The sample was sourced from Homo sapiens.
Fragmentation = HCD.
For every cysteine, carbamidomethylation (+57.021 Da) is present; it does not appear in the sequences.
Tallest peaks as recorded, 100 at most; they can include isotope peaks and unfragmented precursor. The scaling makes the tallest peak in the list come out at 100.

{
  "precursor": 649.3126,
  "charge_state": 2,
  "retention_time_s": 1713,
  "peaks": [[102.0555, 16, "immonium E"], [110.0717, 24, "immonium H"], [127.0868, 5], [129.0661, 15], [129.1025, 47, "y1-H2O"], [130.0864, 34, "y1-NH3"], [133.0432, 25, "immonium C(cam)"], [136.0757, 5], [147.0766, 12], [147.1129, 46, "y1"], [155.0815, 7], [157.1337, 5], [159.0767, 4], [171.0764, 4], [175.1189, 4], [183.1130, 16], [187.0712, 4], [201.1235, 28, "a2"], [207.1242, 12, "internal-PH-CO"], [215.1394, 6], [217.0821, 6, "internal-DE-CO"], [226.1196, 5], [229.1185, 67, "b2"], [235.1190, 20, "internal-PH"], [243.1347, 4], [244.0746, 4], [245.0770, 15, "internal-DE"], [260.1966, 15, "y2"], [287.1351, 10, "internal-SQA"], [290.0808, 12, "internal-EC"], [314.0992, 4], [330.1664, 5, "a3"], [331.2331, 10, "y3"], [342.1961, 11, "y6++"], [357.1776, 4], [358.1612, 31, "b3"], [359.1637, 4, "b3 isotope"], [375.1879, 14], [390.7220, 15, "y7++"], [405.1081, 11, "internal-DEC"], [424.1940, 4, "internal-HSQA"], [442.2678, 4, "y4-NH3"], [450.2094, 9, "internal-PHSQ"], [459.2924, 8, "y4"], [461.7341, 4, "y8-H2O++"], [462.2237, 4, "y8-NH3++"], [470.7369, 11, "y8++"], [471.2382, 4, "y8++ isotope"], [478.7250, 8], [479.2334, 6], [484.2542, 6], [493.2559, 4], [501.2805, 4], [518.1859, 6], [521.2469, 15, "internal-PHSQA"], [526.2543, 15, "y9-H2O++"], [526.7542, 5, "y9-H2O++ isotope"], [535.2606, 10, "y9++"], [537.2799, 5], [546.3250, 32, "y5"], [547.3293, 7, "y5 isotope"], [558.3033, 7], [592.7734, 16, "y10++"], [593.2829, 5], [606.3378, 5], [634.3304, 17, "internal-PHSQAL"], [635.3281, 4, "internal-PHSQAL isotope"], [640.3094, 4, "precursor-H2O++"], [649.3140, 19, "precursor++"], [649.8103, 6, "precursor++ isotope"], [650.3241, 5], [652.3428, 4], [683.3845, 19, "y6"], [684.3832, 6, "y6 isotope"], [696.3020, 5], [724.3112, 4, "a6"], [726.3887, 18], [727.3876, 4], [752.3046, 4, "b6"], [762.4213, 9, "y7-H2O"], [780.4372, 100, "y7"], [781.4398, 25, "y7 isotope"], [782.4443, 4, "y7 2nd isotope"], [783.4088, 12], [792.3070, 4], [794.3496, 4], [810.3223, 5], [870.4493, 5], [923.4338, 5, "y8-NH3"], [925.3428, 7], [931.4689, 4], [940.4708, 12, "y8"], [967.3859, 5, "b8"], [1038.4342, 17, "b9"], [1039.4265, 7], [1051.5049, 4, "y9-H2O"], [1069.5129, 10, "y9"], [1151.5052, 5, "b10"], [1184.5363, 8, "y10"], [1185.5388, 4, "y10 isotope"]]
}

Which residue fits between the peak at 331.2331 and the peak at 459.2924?
Taking the difference yields 128.0593, in agreement with glutamine (Q), residue mass 128.0586.

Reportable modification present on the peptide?
Nope.

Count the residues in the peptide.
Peptide length = 11 residues.

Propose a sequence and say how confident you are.
- LDECPHSQALK | 99%

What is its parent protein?
Anterior gradient protein 2 homolog (AGR2, O95994), residues 78 to 88.

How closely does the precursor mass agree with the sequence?
Error -2.0 ppm vs. calculated m/z 649.3139.

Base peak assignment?
The ion y7 gives the peak at m/z 780.4372; it corresponds to the last 7 residues (PHSQALK), charge 1+.

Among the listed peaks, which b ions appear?
b2, b3, b6, b8, b9 and b10.